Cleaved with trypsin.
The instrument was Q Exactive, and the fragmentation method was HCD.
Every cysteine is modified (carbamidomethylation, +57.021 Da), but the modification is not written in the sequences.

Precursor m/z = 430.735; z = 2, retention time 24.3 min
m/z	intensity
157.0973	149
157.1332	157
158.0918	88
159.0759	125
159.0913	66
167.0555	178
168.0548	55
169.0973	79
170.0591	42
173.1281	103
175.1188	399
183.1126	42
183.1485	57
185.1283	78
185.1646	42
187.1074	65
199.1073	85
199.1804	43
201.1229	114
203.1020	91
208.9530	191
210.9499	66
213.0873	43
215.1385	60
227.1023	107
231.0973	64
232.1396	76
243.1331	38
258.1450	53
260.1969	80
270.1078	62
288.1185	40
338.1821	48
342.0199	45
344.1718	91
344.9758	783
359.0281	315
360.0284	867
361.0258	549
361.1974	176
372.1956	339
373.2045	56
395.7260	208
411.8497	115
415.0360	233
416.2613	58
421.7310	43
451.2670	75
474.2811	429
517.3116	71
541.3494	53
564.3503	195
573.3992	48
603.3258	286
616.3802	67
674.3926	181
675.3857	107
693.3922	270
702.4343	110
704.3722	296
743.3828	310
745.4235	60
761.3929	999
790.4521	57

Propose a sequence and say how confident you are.
#1 VGTEIWR | 99%

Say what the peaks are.
175.1188 -> y1, 361.1974 -> y2, 474.2811 -> y3, 603.3258 -> y4, 704.3722 -> y5, 761.3929 -> y6, 157.0973 -> b2, 258.1450 -> b3, 158.0918 -> y1-NH3, 344.1718 -> y2-NH3, 743.3828 -> y6-H2O, 372.1956 -> y6-H2O++, 421.7310 -> precursor-H2O++, 270.1078 -> internal-GTE-H2O, 288.1185 -> internal-GTE, 159.0913 -> immonium W

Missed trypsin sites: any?
Zero.

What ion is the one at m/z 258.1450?
The signal at m/z 258.1450 corresponds to b3, namely the first 3 residues (VGT), charge 1+.

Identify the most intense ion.
Ion: y6. m/z: 761.3929. Corresponds to the last 6 residues (GTEIWR), charge 1+.

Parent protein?
Villin-3-like (LOC104245759, A0A1U7YCN8, Nicotiana sylvestris), residues 19 to 25 (not unique: other genes encoding it, 2).